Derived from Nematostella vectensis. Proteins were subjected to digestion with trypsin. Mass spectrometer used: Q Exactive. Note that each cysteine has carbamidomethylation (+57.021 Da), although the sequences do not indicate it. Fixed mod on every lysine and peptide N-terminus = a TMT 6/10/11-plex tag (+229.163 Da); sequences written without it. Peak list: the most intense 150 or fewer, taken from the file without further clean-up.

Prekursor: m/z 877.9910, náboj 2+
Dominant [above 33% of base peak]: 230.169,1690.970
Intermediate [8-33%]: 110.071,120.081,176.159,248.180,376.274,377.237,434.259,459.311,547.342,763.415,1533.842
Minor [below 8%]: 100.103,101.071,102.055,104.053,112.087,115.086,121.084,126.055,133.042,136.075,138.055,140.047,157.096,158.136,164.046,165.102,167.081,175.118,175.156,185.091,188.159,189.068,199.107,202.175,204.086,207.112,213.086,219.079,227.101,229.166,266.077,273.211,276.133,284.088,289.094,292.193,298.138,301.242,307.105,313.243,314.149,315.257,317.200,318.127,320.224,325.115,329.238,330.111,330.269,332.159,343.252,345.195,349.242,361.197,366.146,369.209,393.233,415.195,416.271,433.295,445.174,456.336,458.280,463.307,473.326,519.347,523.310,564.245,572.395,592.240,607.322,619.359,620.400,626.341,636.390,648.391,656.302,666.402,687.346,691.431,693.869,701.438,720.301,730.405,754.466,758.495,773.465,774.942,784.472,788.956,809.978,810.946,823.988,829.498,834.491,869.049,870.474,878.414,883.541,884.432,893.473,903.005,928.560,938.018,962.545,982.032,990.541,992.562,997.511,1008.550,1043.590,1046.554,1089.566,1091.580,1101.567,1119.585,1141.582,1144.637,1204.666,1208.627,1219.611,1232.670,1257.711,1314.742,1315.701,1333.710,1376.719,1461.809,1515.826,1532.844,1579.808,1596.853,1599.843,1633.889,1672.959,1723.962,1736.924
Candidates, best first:
  FGITDVQELM[Oxidation]K (almost certain)
PTMs: oxidation on M10; Molecular formula: C73[13C]8H133N15[15N]2O23S; Calculated monoisotopic mass: 1753.9690 Da; Precursor mass error: -0.9 ppm; Intensity explained: 40%; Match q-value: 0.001; From protein: Opine dehydrogenase domain-containing protein (NEMVEDRAFT_v1g179381, A7RLH1); Position in protein: 391-401
Identified fragments:
y1	376.274
y2	523.310
y3	636.390
y6	992.562
y8	1208.627
b1	377.237
b2	434.259
b3	547.342
b4	648.391
b5	763.415
b7	990.541
b8	1119.585
b9	1232.670
y2-CH4SO	459.311
y3-CH4SO	572.395
y4-CH4SO	701.438
y5-CH4SO	829.498
y6-CH4SO	928.560
y7-CH4SO	1043.590
y8-CH4SO	1144.637
y10-CH4SO	1314.742
b8-H2O	1101.567
b10-CH4SO	1315.701
a1	349.242
a3	519.347
a7	962.545
a9	1204.666
imm(Q)	101.071
imm(E)	102.055
imm(M)	104.053
imm(F)	120.081
cleaved tag	230.169
imm(F) isotope	121.084